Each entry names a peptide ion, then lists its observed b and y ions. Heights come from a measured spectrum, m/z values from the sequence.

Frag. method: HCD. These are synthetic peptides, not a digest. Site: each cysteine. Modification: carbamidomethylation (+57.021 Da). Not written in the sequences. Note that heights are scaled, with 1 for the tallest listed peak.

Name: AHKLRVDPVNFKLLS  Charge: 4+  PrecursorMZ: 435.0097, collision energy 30
peak_mz 106.050 height 0.370 annotation y1
peak_mz 110.071 height 0.074 annotation immonium H
peak_mz 209.103 height 0.635 annotation b2
peak_mz 219.134 height 0.038 annotation y2
peak_mz 274.164 height 0.230 annotation b7(3+)
peak_mz 303.695 height 0.037 annotation b5(2+)
peak_mz 304.194 height 0.030 annotation y5(2+)
peak_mz 306.515 height 0.103 annotation b8(3+)
peak_mz 332.218 height 0.011 annotation y3
peak_mz 337.198 height 0.027 annotation b3
peak_mz 353.230 height 0.030 annotation b6(2+)
peak_mz 377.552 height 0.010 annotation b10(3+)
peak_mz 410.743 height 1.000 annotation b7(2+)
peak_mz 410.750 height 1.000 annotation y7(2+)
peak_mz 459.269 height 0.839 annotation b8(2+)
peak_mz 459.276 height 0.839 annotation y8(2+)
peak_mz 460.313 height 0.096 annotation y4
peak_mz 506.968 height 0.088 annotation b13(3+)
peak_mz 508.804 height 0.240 annotation b9(2+)
peak_mz 544.663 height 0.021 annotation b14(3+)
peak_mz 565.825 height 0.241 annotation b10(2+)
peak_mz 566.324 height 0.148 annotation y10(2+)
peak_mz 607.381 height 0.118 annotation y5
peak_mz 639.359 height 0.179 annotation b11(2+)
peak_mz 703.407 height 0.063 annotation b12(2+)
peak_mz 721.424 height 0.161 annotation y6
peak_mz 759.949 height 0.031 annotation b13(2+)
peak_mz 820.479 height 0.153 annotation b7
peak_mz 820.493 height 0.153 annotation y7
peak_mz 917.532 height 0.018 annotation b8
peak_mz 917.545 height 0.018 annotation y8
peak_mz 1016.600 height 0.027 annotation b9
peak_mz 1130.643 height 0.029 annotation b10
peak_mz 1131.641 height 0.013 annotation y10
peak_mz 1277.711 height 0.015 annotation b11

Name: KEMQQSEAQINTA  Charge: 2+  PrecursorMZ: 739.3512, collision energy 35
peak_mz 191.103 height 0.556 annotation y2
peak_mz 258.145 height 0.069 annotation b2
peak_mz 305.146 height 0.177 annotation y3
peak_mz 366.671 height 0.016 annotation b6(2+)
peak_mz 389.185 height 0.131 annotation b3
peak_mz 431.192 height 0.084 annotation b7(2+)
peak_mz 466.711 height 0.150 annotation b8(2+)
peak_mz 517.244 height 0.136 annotation b4
peak_mz 530.740 height 0.063 annotation b9(2+)
peak_mz 587.282 height 0.032 annotation b10(2+)
peak_mz 645.302 height 0.247 annotation b5
peak_mz 694.827 height 0.036 annotation b12(2+)
peak_mz 732.334 height 0.158 annotation b6
peak_mz 833.400 height 0.041 annotation y8
peak_mz 861.377 height 0.460 annotation b7
peak_mz 932.414 height 0.502 annotation b8
peak_mz 1060.473 height 1.000 annotation b9
peak_mz 1173.557 height 0.219 annotation b10
peak_mz 1287.600 height 0.058 annotation b11

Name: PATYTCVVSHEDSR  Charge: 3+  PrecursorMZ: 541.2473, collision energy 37
peak_mz 169.097 height 0.653 annotation b2
peak_mz 175.119 height 0.832 annotation y1
peak_mz 262.151 height 1.000 annotation y2
peak_mz 270.145 height 0.293 annotation b3
peak_mz 322.143 height 0.141 annotation y5(2+)
peak_mz 365.659 height 0.115 annotation y6(2+)
peak_mz 377.178 height 0.159 annotation y3
peak_mz 506.221 height 0.316 annotation y4
peak_mz 595.267 height 0.109 annotation y10(2+)
peak_mz 643.279 height 0.267 annotation y5
peak_mz 730.311 height 0.896 annotation y6
peak_mz 829.380 height 0.839 annotation y7
peak_mz 928.448 height 0.308 annotation y8
peak_mz 1088.479 height 0.216 annotation y9
peak_mz 1189.527 height 0.271 annotation y10

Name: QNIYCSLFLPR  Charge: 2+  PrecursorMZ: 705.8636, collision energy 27
peak_mz 175.119 height 0.061 annotation y1
peak_mz 243.109 height 0.499 annotation b2
peak_mz 272.172 height 0.674 annotation y2
peak_mz 356.193 height 0.323 annotation b3
peak_mz 385.256 height 0.362 annotation y3
peak_mz 446.739 height 0.026 annotation y7(2+)
peak_mz 519.256 height 0.098 annotation b4
peak_mz 528.271 height 0.071 annotation y8(2+)
peak_mz 532.324 height 0.352 annotation y4
peak_mz 584.813 height 0.014 annotation y9(2+)
peak_mz 645.408 height 0.177 annotation y5
peak_mz 679.287 height 0.018 annotation b5
peak_mz 732.440 height 0.594 annotation y6
peak_mz 766.319 height 0.009 annotation b6
peak_mz 879.403 height 0.013 annotation b7
peak_mz 892.471 height 0.844 annotation y7
peak_mz 1026.471 height 0.015 annotation b8
peak_mz 1055.534 height 1.000 annotation y8
peak_mz 1139.555 height 0.015 annotation b9
peak_mz 1168.618 height 0.359 annotation y9
peak_mz 1282.661 height 0.055 annotation y10

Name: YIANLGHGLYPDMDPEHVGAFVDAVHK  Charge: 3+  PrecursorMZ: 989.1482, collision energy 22
peak_mz 147.113 height 0.035 annotation y1
peak_mz 277.155 height 0.055 annotation b2
peak_mz 284.172 height 0.200 annotation y2
peak_mz 348.192 height 0.022 annotation b3
peak_mz 383.240 height 0.021 annotation y3
peak_mz 454.277 height 0.162 annotation y4
peak_mz 462.235 height 0.056 annotation b4
peak_mz 569.304 height 0.031 annotation y5
peak_mz 575.319 height 0.083 annotation b5
peak_mz 590.317 height 0.180 annotation y11(2+)
peak_mz 668.373 height 0.034 annotation y6
peak_mz 703.365 height 1.000 annotation y13(2+)
peak_mz 760.878 height 0.045 annotation y14(2+)
peak_mz 769.399 height 0.134 annotation b7
peak_mz 815.441 height 0.060 annotation y7
peak_mz 826.398 height 0.356 annotation y15(2+)
peak_mz 886.478 height 0.051 annotation y8
peak_mz 932.438 height 0.220 annotation y17(2+)
peak_mz 939.505 height 0.113 annotation b9
peak_mz 943.500 height 0.372 annotation y9
peak_mz 962.438 height 0.280 annotation b17(2+)
peak_mz 1011.973 height 0.408 annotation b18(2+)
peak_mz 1013.970 height 0.117 annotation y18(2+)
peak_mz 1040.483 height 0.045 annotation b19(2+)
peak_mz 1042.568 height 0.124 annotation y10
peak_mz 1070.512 height 0.028 annotation y19(2+)
peak_mz 1076.002 height 0.054 annotation b20(2+)
peak_mz 1099.023 height 0.133 annotation y20(2+)
peak_mz 1102.568 height 0.151 annotation b10
peak_mz 1167.552 height 0.074 annotation y21(2+)
peak_mz 1196.063 height 0.173 annotation y22(2+)
peak_mz 1256.584 height 0.171 annotation b23(2+)
peak_mz 1314.648 height 0.122 annotation b12
peak_mz 1341.636 height 0.191 annotation b25(2+)
peak_mz 1345.145 height 0.039 annotation y25(2+)
peak_mz 1410.166 height 0.025 annotation b26(2+)
peak_mz 1560.715 height 0.240 annotation b14

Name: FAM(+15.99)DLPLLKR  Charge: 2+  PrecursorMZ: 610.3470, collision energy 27
peak_mz 175.119 height 0.121 annotation y1
peak_mz 219.113 height 0.162 annotation b2
peak_mz 303.214 height 0.069 annotation y2
peak_mz 366.148 height 0.104 annotation b3
peak_mz 370.263 height 0.031 annotation y6(2+)
peak_mz 416.298 height 0.055 annotation y3
peak_mz 427.777 height 0.005 annotation y7(2+)
peak_mz 481.175 height 0.228 annotation b4
peak_mz 501.294 height 0.606 annotation y8(2+)
peak_mz 529.382 height 0.028 annotation y4
peak_mz 536.813 height 0.384 annotation y9(2+)
peak_mz 594.259 height 0.138 annotation b5
peak_mz 626.435 height 1.000 annotation y5
peak_mz 691.312 height 0.005 annotation b6
peak_mz 739.519 height 0.218 annotation y6
peak_mz 804.396 height 0.012 annotation b7
peak_mz 854.546 height 0.297 annotation y7
peak_mz 917.480 height 0.020 annotation b8
peak_mz 1001.581 height 0.156 annotation y8
peak_mz 1045.575 height 0.006 annotation b9
peak_mz 1072.618 height 0.020 annotation y9

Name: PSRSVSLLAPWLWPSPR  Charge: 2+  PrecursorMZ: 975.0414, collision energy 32
peak_mz 175.119 height 0.768 annotation y1
peak_mz 272.172 height 0.358 annotation y2
peak_mz 341.193 height 0.226 annotation b3
peak_mz 456.257 height 0.638 annotation y4
peak_mz 642.336 height 0.322 annotation y5
peak_mz 882.999 height 0.166 annotation y15(2+)
peak_mz 911.531 height 0.689 annotation b9
peak_mz 1038.552 height 1.000 annotation y8
peak_mz 1109.589 height 0.572 annotation y9
peak_mz 1194.663 height 0.196 annotation b11
peak_mz 1222.673 height 0.375 annotation y10
peak_mz 1307.747 height 0.371 annotation b12
peak_mz 1335.757 height 0.202 annotation y11
peak_mz 1422.789 height 0.464 annotation y12
peak_mz 1493.826 height 0.545 annotation b13
peak_mz 1521.858 height 0.257 annotation y13
peak_mz 1608.890 height 0.541 annotation y14

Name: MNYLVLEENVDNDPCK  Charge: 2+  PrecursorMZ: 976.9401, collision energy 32
peak_mz 147.113 height 0.045 annotation y1
peak_mz 246.091 height 0.979 annotation b2
peak_mz 307.143 height 0.096 annotation y2
peak_mz 404.196 height 0.972 annotation y3
peak_mz 409.154 height 1.000 annotation b3
peak_mz 519.223 height 0.122 annotation y4
peak_mz 522.238 height 0.307 annotation b4
peak_mz 621.307 height 0.112 annotation b5
peak_mz 633.266 height 0.259 annotation y5
peak_mz 734.391 height 0.043 annotation b6
peak_mz 748.293 height 0.249 annotation y6
peak_mz 847.361 height 0.092 annotation y7
peak_mz 961.404 height 0.208 annotation y8
peak_mz 1090.447 height 0.245 annotation y9
peak_mz 1219.490 height 0.381 annotation y10
peak_mz 1332.574 height 0.634 annotation y11
peak_mz 1431.642 height 0.260 annotation y12
peak_mz 1544.726 height 0.072 annotation y13

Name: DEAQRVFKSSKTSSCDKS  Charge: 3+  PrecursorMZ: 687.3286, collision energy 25
peak_mz 106.050 height 0.036 annotation y1
peak_mz 234.145 height 0.105 annotation y2
peak_mz 245.077 height 0.046 annotation b2
peak_mz 543.740 height 0.112 annotation y10(2+)
peak_mz 574.788 height 0.032 annotation b10(2+)
peak_mz 596.234 height 0.045 annotation y5
peak_mz 600.274 height 0.035 annotation b5
peak_mz 638.836 height 0.267 annotation b11(2+)
peak_mz 681.322 height 1.000 annotation y12(2+)
peak_mz 689.360 height 0.069 annotation b12(2+)
peak_mz 699.342 height 0.048 annotation b6
peak_mz 784.314 height 0.122 annotation y7
peak_mz 846.410 height 0.041 annotation b7
peak_mz 856.407 height 0.080 annotation b15(2+)
peak_mz 913.921 height 0.307 annotation b16(2+)
peak_mz 974.505 height 0.059 annotation b8
peak_mz 977.968 height 0.069 annotation b17(2+)
peak_mz 1086.473 height 0.033 annotation y10

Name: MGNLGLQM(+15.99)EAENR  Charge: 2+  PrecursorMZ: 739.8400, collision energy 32
peak_mz 175.119 height 0.117 annotation y1
peak_mz 189.069 height 0.153 annotation b2
peak_mz 289.162 height 0.261 annotation y2
peak_mz 303.112 height 1.000 annotation b3
peak_mz 383.163 height 0.015 annotation y6(2+)
peak_mz 416.196 height 0.096 annotation b4
peak_mz 418.204 height 0.134 annotation y3
peak_mz 447.193 height 0.028 annotation y7(2+)
peak_mz 473.218 height 0.072 annotation b5
peak_mz 489.242 height 0.259 annotation y4
peak_mz 503.735 height 0.031 annotation y8(2+)
peak_mz 532.245 height 0.016 annotation y9(2+)
peak_mz 586.302 height 0.036 annotation b6
peak_mz 588.788 height 0.053 annotation y10(2+)
peak_mz 618.284 height 0.213 annotation y5
peak_mz 645.809 height 0.011 annotation y11(2+)
peak_mz 714.360 height 0.013 annotation b7
peak_mz 765.320 height 0.299 annotation y6
peak_mz 893.378 height 0.364 annotation y7
peak_mz 990.438 height 0.032 annotation b9
peak_mz 1006.462 height 0.169 annotation y8
peak_mz 1063.484 height 0.656 annotation y9
peak_mz 1176.568 height 0.074 annotation y10
peak_mz 1347.632 height 0.019 annotation y12